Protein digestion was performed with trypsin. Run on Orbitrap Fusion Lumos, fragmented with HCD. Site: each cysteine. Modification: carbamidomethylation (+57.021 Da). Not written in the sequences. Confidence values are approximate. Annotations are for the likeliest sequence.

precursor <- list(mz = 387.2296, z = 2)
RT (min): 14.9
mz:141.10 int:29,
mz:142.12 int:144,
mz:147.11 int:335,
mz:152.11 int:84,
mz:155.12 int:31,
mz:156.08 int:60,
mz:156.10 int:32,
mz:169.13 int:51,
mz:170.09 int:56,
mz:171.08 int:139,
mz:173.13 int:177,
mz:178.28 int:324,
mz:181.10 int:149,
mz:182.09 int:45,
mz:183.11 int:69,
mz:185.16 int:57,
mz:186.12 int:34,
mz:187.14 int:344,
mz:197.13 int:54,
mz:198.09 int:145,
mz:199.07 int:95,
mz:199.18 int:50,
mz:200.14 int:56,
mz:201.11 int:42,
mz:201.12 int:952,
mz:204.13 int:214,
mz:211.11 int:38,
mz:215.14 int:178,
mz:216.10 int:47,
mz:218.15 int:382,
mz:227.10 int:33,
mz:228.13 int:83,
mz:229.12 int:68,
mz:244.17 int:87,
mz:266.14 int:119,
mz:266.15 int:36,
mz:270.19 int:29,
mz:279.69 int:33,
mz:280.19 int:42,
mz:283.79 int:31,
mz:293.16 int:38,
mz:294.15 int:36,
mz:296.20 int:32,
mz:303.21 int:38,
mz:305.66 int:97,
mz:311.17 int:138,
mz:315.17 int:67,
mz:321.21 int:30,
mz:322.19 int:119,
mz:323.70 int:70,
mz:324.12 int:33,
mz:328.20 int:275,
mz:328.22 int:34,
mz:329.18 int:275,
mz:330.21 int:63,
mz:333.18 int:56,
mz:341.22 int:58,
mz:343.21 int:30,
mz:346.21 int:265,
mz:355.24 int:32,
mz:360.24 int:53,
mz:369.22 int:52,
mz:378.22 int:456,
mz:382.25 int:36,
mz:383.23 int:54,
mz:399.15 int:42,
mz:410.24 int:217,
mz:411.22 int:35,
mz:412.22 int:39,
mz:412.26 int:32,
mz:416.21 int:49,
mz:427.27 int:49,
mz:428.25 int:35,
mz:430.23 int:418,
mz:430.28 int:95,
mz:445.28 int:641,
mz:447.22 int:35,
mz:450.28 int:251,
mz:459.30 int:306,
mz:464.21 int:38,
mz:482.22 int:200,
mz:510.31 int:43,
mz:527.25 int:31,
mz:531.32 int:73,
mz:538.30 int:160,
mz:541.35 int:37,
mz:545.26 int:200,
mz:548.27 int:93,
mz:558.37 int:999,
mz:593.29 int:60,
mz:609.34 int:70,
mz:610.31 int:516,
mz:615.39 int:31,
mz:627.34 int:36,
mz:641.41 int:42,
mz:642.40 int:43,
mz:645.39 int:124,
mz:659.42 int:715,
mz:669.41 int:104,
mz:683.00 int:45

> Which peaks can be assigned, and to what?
{"147.11": "y1 +K", "218.15": "y2 +A", "346.21": "y3 +Q", "445.28": "y4 +V", "645.39": "y6 +SI", "216.10": "b2 +QS", "329.18": "b3 +I", "428.25": "b4 +V", "200.14": "y2-H2O", "201.12": "y2-NH3", "328.20": "y3-H2O", "427.27": "y4-H2O", "198.09": "b2-H2O", "199.07": "b2-NH3", "311.17": "b3-H2O", "410.24": "b4-H2O", "411.22": "b4-NH3", "538.30": "b5-H2O", "609.34": "b6-H2O", "378.22": "precursor-H2O 2+", "228.13": "internal-VQ", "341.22": "internal-IVQ", "412.26": "internal-IVQA"}

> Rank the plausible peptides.
QSIVQAK
Estimated probability: 90%